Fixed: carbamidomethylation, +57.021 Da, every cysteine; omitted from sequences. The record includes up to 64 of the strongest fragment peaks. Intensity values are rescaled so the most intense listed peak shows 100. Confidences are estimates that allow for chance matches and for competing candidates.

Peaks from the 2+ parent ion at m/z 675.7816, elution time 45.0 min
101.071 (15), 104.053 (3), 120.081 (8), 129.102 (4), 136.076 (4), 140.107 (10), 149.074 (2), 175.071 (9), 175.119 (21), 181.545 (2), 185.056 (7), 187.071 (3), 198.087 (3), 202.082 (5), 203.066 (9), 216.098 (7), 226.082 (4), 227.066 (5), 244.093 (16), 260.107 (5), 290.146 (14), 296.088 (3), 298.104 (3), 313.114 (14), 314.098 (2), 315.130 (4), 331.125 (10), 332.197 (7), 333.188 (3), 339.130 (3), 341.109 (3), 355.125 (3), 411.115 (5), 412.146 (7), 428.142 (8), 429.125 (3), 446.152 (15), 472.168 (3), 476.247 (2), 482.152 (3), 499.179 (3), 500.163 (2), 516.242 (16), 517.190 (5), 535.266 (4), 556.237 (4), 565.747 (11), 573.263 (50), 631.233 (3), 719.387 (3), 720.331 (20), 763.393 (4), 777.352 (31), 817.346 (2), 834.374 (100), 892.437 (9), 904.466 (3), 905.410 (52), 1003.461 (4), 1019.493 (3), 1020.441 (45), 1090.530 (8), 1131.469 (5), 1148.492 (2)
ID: DSQDAGGFGPEDR (0.99)
PTMs: none | Theoretical neutral mass: 1349.5484 Da | Explained intensity: 80% | Backbone bonds with an ion: 10 of 12 | Protein: Plectin (PLEC, Q15149) | Residues: 1076-1088 | Protein's organism: Homo sapiens | Precursor neutral mass: 1349.549 Da
Fragment matches:
- Imm-Q, 101.07
- Imm-F, 120.08
- a2+, 175.07
- y1+, 175.12
- b2-H2O+, 185.06
- internal DA, 187.07
- internal SQ-H2O, 198.09
- b2+, 203.07
- internal SQ, 216.10
- internal QD, 244.09
- y2+, 290.15
- b3-H2O+, 313.11
- b3-NH3+, 314.10
- internal QDA, 315.13
- b3+, 331.13
- b4-H2O+, 428.14
- b4-NH3+, 429.13
- b4+, 446.15
- b5-H2O+, 499.18
- b5-NH3+, 500.16
- y4+, 516.24
- b5+, 517.19
- y5-NH3+, 556.24
- y11-H2O++, 565.75
- y5+, 573.26
- b7+, 631.23
- y6+, 720.33
- y7+, 777.35
- y8-NH3+, 817.35
- y8+, 834.37
- y9+, 905.41
- y10+, 1020.44
- y11-NH3+, 1131.47
- y11+, 1148.49

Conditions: Organisms in this study: Escherichia coli and Homo sapiens. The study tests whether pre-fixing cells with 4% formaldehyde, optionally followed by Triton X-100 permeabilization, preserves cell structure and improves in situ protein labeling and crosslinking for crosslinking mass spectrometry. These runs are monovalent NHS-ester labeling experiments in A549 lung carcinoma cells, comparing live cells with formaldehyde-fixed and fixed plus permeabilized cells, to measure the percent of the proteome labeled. Sample conditions: strain: A549; material: cells; treatment: no fixation; dose: 1 mM labeling reagent; time: 30 min labeling; medium: Ham's F-12K with 10% FBS. Digestion was done with trypsin. Fragmentation was carried out by HCD, with Orbitrap Eclipse as the instrument.